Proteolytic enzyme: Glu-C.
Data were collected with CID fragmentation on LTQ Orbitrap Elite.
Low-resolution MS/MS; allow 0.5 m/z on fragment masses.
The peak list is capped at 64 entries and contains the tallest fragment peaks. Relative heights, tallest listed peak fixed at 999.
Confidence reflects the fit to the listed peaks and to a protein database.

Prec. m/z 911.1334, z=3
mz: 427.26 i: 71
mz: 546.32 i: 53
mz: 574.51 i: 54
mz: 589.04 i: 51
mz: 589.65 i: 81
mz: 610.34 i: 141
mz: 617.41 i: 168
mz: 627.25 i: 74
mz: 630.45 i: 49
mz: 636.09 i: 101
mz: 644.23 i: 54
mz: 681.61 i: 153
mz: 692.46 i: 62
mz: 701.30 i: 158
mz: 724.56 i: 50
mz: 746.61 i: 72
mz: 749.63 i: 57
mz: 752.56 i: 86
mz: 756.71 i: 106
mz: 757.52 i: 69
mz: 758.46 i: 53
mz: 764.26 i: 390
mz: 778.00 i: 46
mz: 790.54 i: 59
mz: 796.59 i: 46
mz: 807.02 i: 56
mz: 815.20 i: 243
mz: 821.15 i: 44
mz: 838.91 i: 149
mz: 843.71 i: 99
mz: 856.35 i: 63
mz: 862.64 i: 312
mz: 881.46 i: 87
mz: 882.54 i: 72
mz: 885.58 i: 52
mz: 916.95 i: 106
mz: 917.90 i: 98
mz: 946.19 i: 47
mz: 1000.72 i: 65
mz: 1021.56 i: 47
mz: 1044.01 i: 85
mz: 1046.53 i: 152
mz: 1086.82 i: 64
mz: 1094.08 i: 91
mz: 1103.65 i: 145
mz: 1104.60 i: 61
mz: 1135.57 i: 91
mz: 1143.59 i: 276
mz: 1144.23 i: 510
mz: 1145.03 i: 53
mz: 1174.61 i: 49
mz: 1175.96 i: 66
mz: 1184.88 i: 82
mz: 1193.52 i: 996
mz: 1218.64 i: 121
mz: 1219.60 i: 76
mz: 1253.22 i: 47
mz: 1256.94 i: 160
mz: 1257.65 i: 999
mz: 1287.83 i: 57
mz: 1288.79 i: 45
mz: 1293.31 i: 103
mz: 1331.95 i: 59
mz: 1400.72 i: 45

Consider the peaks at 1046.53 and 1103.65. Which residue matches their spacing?
Taking the difference yields 57.12, in agreement with glycine (G), residue mass 57.02.

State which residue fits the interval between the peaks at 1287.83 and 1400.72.
The difference is 112.89, which corresponds to leucine or isoleucine (L/I), residue mass 113.08.

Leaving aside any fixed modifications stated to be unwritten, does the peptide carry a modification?
Affirmative: carbamidomethylation on C7.

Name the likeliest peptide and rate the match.
  ILNNPEC(+57.02)KNGFILDGFPRTVVQAE | 0.99

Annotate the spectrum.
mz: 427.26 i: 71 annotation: ?
mz: 546.32 i: 53 annotation: ?
mz: 574.51 i: 54 annotation: ?
mz: 589.04 i: 51 annotation: ?
mz: 589.65 i: 81 annotation: ?
mz: 610.34 i: 141 annotation: ?
mz: 617.41 i: 168 annotation: ?
mz: 627.25 i: 74 annotation: ?
mz: 630.45 i: 49 annotation: ?
mz: 636.09 i: 101 annotation: ?
mz: 644.23 i: 54 annotation: ?
mz: 681.61 i: 153 annotation: b6
mz: 692.46 i: 62 annotation: ?
mz: 701.30 i: 158 annotation: b12(2+)
mz: 724.56 i: 50 annotation: ?
mz: 746.61 i: 72 annotation: ?
mz: 749.63 i: 57 annotation: ?
mz: 752.56 i: 86 annotation: ?
mz: 756.71 i: 106 annotation: ?
mz: 757.52 i: 69 annotation: ?
mz: 758.46 i: 53 annotation: ?
mz: 764.26 i: 390 annotation: ?
mz: 778.00 i: 46 annotation: ?
mz: 790.54 i: 59 annotation: ?
mz: 796.59 i: 46 annotation: y14(2+)
mz: 807.02 i: 56 annotation: ?
mz: 815.20 i: 243 annotation: b14(2+)
mz: 821.15 i: 44 annotation: ?
mz: 838.91 i: 149 annotation: ?
mz: 843.71 i: 99 annotation: b15(2+)
mz: 856.35 i: 63 annotation: ?
mz: 862.64 i: 312 annotation: ?
mz: 881.46 i: 87 annotation: y8-H2O
mz: 882.54 i: 72 annotation: ?
mz: 885.58 i: 52 annotation: ?
mz: 916.95 i: 106 annotation: b16(2+)
mz: 917.90 i: 98 annotation: ?
mz: 946.19 i: 47 annotation: y17(2+)
mz: 1000.72 i: 65 annotation: ?
mz: 1021.56 i: 47 annotation: ?
mz: 1044.01 i: 85 annotation: b18(2+)
mz: 1046.53 i: 152 annotation: y9
mz: 1086.82 i: 64 annotation: ?
mz: 1094.08 i: 91 annotation: b19(2+)
mz: 1103.65 i: 145 annotation: y10
mz: 1104.60 i: 61 annotation: y10 iso1
mz: 1135.57 i: 91 annotation: ?
mz: 1143.59 i: 276 annotation: b20(2+)
mz: 1144.23 i: 510 annotation: ?
mz: 1145.03 i: 53 annotation: ?
mz: 1174.61 i: 49 annotation: ?
mz: 1175.96 i: 66 annotation: ?
mz: 1184.88 i: 82 annotation: ?
mz: 1193.52 i: 996 annotation: b21(2+)
mz: 1218.64 i: 121 annotation: y11
mz: 1219.60 i: 76 annotation: y11 iso1
mz: 1253.22 i: 47 annotation: y22(2+)
mz: 1256.94 i: 160 annotation: ?
mz: 1257.65 i: 999 annotation: b22(2+)
mz: 1287.83 i: 57 annotation: b11
mz: 1288.79 i: 45 annotation: b11 iso1
mz: 1293.31 i: 103 annotation: ?
mz: 1331.95 i: 59 annotation: ?
mz: 1400.72 i: 45 annotation: b12

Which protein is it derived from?
Adenylate kinase (adk1, P33075), residues 75 to 98.